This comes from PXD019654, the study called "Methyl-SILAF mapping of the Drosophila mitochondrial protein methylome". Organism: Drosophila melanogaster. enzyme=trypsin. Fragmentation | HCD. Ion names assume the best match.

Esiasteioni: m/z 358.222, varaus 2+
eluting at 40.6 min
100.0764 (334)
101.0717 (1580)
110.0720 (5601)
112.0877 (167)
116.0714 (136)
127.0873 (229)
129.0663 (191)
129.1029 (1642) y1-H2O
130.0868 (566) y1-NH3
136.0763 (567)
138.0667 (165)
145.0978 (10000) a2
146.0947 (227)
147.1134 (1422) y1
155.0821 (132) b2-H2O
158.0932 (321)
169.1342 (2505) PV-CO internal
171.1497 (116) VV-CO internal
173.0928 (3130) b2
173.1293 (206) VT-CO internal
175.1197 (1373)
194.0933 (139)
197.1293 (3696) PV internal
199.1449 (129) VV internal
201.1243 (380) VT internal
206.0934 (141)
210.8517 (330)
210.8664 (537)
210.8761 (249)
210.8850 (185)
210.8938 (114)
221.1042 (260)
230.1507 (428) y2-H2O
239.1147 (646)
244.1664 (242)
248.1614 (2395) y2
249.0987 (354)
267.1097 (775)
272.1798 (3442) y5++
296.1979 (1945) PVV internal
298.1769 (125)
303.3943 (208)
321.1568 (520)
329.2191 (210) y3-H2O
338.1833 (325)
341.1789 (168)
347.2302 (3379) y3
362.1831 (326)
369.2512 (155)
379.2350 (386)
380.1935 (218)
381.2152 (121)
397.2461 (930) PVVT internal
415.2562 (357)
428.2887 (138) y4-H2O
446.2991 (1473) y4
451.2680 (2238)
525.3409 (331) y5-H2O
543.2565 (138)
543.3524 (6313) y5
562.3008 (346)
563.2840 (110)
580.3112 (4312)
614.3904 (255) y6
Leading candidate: TAPVVTK, probability 0.99
Calculated monoisotopic mass: 714.4276 Da | Bond coverage: 6 of 6 | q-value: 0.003